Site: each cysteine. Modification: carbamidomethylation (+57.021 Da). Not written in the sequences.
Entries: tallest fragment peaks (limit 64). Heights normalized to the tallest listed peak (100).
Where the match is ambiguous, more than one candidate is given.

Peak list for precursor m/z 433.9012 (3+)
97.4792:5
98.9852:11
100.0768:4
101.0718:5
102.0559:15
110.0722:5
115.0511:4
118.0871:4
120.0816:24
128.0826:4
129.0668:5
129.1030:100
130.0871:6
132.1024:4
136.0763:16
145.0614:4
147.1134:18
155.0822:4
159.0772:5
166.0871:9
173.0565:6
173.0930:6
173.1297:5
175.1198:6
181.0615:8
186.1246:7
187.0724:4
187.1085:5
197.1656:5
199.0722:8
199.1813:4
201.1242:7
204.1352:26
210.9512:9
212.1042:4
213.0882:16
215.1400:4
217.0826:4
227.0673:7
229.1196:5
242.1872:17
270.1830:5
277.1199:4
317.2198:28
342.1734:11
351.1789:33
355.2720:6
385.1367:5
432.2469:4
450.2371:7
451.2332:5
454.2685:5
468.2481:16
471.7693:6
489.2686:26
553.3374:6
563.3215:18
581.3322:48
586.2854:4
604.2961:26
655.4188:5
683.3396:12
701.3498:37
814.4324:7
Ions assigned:
mz,ion
147.11,y1
204.14,y2
317.22,y3
432.25,y4
489.27,y5
604.30,y6
701.35,y7
351.18,y7 2+
814.43,y8
471.77,y9 2+
129.10,y1-H2O
130.09,y1-NH3
186.12,y2-H2O
187.11,y2-NH3
586.29,y6-H2O
683.34,y7-H2O
342.17,y7-H2O 2+
227.07,b2-H2O
468.25,b4-H2O
581.33,b5-H2O
102.06,a1
217.08,a2
145.06,int. DG-CO
173.06,int. DG
201.12,int. DL-CO
213.09,int. PD
229.12,int. DL
242.19,int. LK
355.27,int. LKI
385.14,int. PDGD
454.27,int. KIPD
Sequences that fit:
  EDLKIPDGDLGK, 0.99
PTMs: none | Explained intensity: 70% | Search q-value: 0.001 | Precursor neutral mass: 1298.682 Da

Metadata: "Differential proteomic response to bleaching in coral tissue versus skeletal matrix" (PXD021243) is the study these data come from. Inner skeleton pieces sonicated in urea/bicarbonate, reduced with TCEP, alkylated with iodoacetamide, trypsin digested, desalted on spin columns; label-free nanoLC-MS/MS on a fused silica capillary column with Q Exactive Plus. Conditions of this sample: organism: Montipora capitata; material: skeletal matrix; treatment: non-bleached. Digestion was done with trypsin. Peptide fragmentation: HCD.